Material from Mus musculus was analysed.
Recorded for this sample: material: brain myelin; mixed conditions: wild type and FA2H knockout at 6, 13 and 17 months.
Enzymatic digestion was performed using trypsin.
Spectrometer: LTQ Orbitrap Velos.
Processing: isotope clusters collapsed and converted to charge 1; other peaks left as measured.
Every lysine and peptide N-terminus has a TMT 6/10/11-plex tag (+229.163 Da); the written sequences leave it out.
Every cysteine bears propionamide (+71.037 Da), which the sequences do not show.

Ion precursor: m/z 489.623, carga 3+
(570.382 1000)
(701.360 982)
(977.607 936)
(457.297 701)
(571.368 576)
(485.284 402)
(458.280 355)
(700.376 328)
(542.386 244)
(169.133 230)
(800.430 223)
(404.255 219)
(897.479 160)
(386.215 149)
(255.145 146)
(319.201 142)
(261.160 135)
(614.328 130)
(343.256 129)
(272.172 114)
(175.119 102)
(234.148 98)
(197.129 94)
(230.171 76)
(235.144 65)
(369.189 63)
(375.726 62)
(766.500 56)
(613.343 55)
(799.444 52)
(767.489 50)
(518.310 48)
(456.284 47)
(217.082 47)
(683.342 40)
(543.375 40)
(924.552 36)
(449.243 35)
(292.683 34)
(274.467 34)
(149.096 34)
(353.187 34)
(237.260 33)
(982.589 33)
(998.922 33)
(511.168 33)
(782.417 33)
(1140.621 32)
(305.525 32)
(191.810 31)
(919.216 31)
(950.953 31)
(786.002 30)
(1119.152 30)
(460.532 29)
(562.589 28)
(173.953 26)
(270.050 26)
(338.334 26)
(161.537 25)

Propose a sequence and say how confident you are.
LNIPVSQ(deam)VNPR (98%)

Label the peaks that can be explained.
175.119	y1
272.172	y2
386.215	y3
485.284	y4
614.328	y5
701.360	y6
800.430	y7
897.479	y8
449.243	y8++
343.256	b1
457.297	b2
570.382	b3
766.500	b5
982.589	b7
255.145	y2-NH3
369.189	y3-NH3
683.342	y6-H2O
782.417	y7-H2O
542.386	a3
169.133	internal PV-CO
197.129	internal PV
217.082	internal SQ(deam)
230.171	tag ion